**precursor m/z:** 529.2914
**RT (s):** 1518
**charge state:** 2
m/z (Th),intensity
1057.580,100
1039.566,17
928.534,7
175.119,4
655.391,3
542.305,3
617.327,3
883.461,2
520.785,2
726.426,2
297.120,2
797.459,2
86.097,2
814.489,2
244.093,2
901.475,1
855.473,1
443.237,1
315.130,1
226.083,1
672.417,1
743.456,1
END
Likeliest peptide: ENAALVRER - 0.99
Chemical formula: C43H76N16O15; Calculated monoisotopic mass: 1056.5676 Da; Precursor error: +0.6 ppm; Explained intensity: 86%; Bond coverage: 5 of 8; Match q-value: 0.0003; Source protein: [F-actin]-monooxygenase MICAL2 (MICAL2, O94851); Protein positions: 378-386; Organism: Homo sapiens; Residues whose order the peaks leave open: L5-E8
Fragment assignments:
L/I immonium: 86.10
y1: 175.12
b2-H2O: 226.08
b2: 244.09
b3-H2O: 297.12
b3: 315.13
y3-NH3: 443.24
y4-NH3: 542.31
y5-NH3: 655.39
y5: 672.42
y6-NH3: 726.43
y6: 743.46
y7-NH3: 797.46
y7: 814.49
a8: 855.47
b8: 883.46
y8: 928.53
precursor: 1057.58

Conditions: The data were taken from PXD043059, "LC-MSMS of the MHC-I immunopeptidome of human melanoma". Source species: Homo sapiens. Sample details: extract: MHC class I immunoprecipitated peptides. Sample preparation did not include digestion with a protease. The instrument was orbitrap.